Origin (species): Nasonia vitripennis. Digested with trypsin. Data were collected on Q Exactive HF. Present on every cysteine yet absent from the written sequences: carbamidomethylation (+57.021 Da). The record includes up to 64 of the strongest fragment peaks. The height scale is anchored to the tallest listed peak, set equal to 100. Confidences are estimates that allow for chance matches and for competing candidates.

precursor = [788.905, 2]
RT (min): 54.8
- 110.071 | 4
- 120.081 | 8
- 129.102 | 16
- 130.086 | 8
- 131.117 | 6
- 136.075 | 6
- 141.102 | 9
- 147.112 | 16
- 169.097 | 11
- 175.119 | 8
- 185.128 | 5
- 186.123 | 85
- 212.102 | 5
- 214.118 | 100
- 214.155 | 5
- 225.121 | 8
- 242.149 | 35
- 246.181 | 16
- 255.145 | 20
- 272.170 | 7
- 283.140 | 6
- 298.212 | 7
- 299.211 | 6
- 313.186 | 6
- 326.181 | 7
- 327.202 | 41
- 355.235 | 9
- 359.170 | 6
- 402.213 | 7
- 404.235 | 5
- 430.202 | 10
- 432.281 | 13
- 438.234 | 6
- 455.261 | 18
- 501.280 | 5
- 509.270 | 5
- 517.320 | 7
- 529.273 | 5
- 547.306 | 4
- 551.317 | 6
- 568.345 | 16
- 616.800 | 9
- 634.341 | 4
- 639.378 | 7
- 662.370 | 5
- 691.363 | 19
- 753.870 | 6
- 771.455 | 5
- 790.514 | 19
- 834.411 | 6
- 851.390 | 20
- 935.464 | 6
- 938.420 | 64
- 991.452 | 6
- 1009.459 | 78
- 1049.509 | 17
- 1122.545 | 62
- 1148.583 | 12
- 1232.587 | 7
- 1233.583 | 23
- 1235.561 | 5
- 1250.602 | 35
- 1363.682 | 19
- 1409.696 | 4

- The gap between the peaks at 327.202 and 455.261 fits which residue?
  The spacing of 128.059 matches glutamine (Q), whose residue mass is 128.059.

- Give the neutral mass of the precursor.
  That works out to 1575.795 Da: (m/z − 1.00728) × 2.

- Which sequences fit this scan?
  NVIQLASCGSDSVVK
Confidence in the match: 99%

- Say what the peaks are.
  129.102: y1-H2O
130.086: y1-NH3
147.112: y1
185.128: internal-LA
186.123: a2
214.118: b2
214.155: internal-IQ-CO
242.149: internal-IQ
246.181: y2
313.186: internal-QLA
327.202: b3
355.235: internal-IQL
432.281: y4
438.234: b4-NH3
455.261: b4
547.306: y5
551.317: b5-NH3
568.345: b5
616.800: y12-H2O++
634.341: y6
639.378: b6
691.363: y7
851.390: y8
938.420: y9
991.452: y10-H2O
1009.459: y10
1122.545: y11
1232.587: y12-H2O
1233.583: y12-NH3
1250.602: y12
1363.682: y13
Looks chimeric with: APNFVNTGDSTLDVK [z=2] - b2 169.097, b3 283.140, b5 529.273, y6 662.370, y9 935.464, y10 1049.509, y11 1148.583, y13 1409.696